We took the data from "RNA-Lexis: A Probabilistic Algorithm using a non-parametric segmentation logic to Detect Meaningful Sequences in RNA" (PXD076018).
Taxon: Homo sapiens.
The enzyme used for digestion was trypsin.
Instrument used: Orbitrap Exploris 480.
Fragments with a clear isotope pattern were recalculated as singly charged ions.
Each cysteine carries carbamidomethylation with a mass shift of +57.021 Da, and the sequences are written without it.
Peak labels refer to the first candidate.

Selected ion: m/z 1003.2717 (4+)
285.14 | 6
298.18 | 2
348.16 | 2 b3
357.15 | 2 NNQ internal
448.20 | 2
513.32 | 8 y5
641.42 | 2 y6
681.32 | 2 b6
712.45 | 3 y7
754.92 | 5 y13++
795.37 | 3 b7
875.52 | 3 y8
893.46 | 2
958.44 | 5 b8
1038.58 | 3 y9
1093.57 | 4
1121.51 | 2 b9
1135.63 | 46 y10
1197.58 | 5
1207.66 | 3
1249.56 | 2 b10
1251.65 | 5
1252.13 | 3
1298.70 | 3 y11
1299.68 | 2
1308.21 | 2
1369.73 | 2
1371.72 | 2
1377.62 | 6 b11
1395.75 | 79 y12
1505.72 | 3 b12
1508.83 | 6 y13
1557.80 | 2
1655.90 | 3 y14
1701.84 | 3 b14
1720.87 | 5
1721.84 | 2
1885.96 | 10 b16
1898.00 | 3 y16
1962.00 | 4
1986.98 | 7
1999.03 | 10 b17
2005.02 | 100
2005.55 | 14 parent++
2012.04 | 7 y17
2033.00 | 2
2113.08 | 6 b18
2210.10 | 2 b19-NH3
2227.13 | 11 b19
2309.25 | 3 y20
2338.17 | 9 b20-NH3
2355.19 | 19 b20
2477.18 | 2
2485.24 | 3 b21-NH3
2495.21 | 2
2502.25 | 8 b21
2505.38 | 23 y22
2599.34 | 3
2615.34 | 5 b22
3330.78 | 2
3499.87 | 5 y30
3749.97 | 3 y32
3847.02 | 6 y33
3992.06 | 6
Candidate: YPSYGLNYYQQKPVALINNQFLPYPYYAKPAAVR, probability 99%
Calculated monoisotopic mass: 4009.0567 Da; Error: +0.3 ppm; Share of listed intensity explained: 66%; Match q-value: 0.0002; Taxon: Bos taurus; Stretches of unproven order: G5-L6, P13-V14, A15-L16, P30-R34